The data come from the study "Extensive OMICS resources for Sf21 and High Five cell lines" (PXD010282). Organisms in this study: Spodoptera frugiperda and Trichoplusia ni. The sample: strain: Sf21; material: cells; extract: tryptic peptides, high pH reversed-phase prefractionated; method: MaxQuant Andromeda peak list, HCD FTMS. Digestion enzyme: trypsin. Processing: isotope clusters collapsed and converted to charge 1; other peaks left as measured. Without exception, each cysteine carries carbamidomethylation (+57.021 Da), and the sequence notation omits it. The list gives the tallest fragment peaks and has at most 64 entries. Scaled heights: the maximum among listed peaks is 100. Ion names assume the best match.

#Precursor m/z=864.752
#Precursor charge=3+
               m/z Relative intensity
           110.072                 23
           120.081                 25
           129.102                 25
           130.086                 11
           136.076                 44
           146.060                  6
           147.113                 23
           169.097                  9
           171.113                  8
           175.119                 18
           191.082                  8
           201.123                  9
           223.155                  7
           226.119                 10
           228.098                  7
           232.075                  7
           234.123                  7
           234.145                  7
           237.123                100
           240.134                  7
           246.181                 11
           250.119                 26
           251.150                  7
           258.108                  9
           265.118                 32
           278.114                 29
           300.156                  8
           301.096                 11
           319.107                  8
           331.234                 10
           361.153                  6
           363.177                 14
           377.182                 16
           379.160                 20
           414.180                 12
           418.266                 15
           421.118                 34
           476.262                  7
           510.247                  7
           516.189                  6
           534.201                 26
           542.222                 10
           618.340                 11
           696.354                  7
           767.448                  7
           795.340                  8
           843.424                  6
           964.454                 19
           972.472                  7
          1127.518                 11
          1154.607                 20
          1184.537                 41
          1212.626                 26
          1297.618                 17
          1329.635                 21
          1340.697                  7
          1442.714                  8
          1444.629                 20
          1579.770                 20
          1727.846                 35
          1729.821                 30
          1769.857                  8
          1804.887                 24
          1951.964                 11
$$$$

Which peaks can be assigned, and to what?
y1 +K: 147.113
y2 +V: 246.181
y4 +TA: 418.266
y6 +YD: 696.354
y7 +F: 843.424
y8 +E: 972.472
y11 +TQQ: 1329.635
y12 +I: 1442.714
y13 +H: 1579.770
y15 +PQ: 1804.887
y16 +F: 1951.964
b2 +TY: 265.118
b3 +N: 379.160
b4 +Y: 542.222
y1-H2O: 129.102
y1-NH3: 130.086
y4-NH3++: 201.123
b3-H2O: 361.153
a2: 237.123
int. AV: 171.113
int. HI-CO: 223.155
int. PQ: 226.119
int. YN-CO: 250.119
int. HI: 251.150
int. QE: 258.108
int. YN: 278.114
int. PQH: 363.177
int. NYV: 377.182
int. PQHI: 476.262
int. FPQH: 510.247
immonium H: 110.072
immonium F: 120.081
immonium Y: 136.076

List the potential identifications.
TYNYVFPQHITQQEFYDTAVK
Match probability: 0.99

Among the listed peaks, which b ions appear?
b2, b3 and b4.

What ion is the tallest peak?
The m/z 237.123 peak is a2, meaning the first 2 residues (TY), charge 1+, minus CO.

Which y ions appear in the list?
y1, y2, y4, y6, y7, y8, y11, y12, y13, y15 and y16.

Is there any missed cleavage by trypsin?
Zero missed sites.